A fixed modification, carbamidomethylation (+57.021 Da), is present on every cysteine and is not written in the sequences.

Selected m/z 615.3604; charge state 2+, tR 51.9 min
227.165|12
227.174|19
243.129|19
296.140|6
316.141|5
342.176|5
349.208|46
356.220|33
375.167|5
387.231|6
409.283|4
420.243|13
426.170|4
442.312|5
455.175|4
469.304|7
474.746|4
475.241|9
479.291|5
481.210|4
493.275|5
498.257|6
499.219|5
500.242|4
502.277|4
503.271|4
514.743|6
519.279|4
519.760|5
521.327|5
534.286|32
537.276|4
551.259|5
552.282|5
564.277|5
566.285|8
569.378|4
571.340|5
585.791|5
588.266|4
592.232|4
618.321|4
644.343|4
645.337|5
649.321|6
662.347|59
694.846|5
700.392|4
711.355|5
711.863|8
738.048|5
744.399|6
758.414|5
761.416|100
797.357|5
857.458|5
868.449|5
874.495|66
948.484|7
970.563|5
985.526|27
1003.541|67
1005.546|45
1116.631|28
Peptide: ILELVQNATTK
How sure: 99%
Also possible: none in contention
Modified residues: none
Elemental formula: C54H96N14O18
Precursor error: +2.9 ppm
Intensity explained: 64%
Bond coverage: 8 of 10
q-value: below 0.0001
From protein: P-type Zn(2+) transporter (SAMN05444388_104240, A0A1M5MP94)
Protein positions: 257-267
Precursor neutral mass: 1228.706 Da
What each peak is:
349.208	y_3
420.243	y_4
534.286	y_5
662.347	y_6
761.416	y_7
874.495	y_8
1003.541	y_9
502.277	y_9²⁺
1116.631	y_10
227.174	b_2
356.220	b_3
469.304	b_4
644.343	y_6-H2O
744.399	y_7-NH3
857.458	y_8-NH3
985.526	y_9-H2O
493.275	y_9-H2O²⁺
342.176	VQN internal

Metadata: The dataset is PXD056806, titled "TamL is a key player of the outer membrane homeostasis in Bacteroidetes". The sample was obtained from Flavobacterium johnsoniae. The proteins underwent trypsin digestion. Instrument for these spectra: timsTOF Pro.